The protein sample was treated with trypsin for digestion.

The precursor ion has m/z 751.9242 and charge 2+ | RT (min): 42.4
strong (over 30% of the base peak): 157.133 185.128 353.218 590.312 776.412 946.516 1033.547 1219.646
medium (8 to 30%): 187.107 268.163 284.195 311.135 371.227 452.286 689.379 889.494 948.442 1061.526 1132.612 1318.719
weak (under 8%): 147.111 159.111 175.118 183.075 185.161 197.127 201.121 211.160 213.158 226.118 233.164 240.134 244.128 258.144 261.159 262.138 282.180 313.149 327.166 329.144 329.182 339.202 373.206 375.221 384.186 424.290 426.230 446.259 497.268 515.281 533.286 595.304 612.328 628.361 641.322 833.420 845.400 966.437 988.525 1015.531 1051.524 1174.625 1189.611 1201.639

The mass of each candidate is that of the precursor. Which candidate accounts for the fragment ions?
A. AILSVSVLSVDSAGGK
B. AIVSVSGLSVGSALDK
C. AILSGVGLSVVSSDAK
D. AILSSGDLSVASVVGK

B, which is AIVSVSGLSVGSALDK. Number of matched b and y ions: 5 for A, 17 for B, 3 for C and 3 for D.

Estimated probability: 99%
Fragment matches: 147.111 y_1 +K; 262.138 y_2 +D; 375.221 y_3 +L; 446.259 y_4 +A; 533.286 y_5 +S; 590.312 y_6 +G; 689.379 y_7 +V; 776.412 y_8 +S; 889.494 y_9 +L; 946.516 y_10 +G; 1033.547 y_11 +S; 1132.612 y_12 +V; 1219.646 y_13 +S; 1318.719 y_14 +V; 185.128 b_2 +AI; 284.195 b_3 +V; 371.227 b_4 +S; 244.128 y_2-H2O; 515.281 y_5-H2O; 1015.531 y_11-H2O; 1201.639 y_13-H2O; 353.218 b_4-H2O; 452.286 b_5-H2O; 157.133 a_2; 159.111 VS-CO internal; 187.107 VS internal; 201.121 LS internal; 213.158 IV internal; 240.134 SGL-H2O internal; 258.144 SGL internal; 329.182 GSAL internal; 373.206 VSVS internal